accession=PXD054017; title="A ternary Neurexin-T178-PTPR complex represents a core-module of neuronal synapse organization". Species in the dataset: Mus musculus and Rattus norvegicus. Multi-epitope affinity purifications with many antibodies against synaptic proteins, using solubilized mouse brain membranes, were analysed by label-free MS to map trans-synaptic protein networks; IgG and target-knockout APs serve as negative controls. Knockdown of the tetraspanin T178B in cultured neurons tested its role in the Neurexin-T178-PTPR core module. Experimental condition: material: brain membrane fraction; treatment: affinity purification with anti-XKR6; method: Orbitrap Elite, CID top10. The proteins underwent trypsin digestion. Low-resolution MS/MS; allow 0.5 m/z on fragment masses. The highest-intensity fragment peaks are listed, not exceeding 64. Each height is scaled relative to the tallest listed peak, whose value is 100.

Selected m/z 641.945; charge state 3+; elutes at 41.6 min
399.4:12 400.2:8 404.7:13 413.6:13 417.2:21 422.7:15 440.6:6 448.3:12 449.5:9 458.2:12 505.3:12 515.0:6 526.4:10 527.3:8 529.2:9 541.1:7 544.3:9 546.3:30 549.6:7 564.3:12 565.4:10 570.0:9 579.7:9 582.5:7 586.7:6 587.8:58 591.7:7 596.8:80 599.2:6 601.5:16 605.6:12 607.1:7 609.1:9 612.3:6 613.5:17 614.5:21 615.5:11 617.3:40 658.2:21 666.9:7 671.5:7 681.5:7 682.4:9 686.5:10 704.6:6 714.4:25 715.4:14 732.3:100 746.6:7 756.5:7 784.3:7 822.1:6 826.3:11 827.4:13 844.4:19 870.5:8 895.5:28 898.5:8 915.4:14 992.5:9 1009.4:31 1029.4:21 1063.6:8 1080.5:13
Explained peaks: 417.2 y3, 546.3 y4, 617.3 y5, 732.3 y6, 895.5 y7, 448.3 y7^2, 1009.4 y8, 505.3 y8^2, 1080.5 y9, 541.1 y9^2, 898.5 y15^2, 544.3 b5, 658.2 b6, 844.4 b7, 915.4 b8, 458.2 b8^2, 1029.4 b9, 596.8 b10^2, 529.2 y4-NH3, 599.2 y5-H2O, 714.4 y6-H2O, 587.8 b10-H2O^2, 715.4 y6-H2O 13C
Best match: QASEQNWANYS(fo)AEQNR
Estimated confidence: 90%
Chemical formula: C79H114N26O31
Cleavages seen: 10 of 15
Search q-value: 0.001
Precursor neutral mass: 1922.813 Da
Order not fixed by the main ion series: A2-Q5, Q14-R16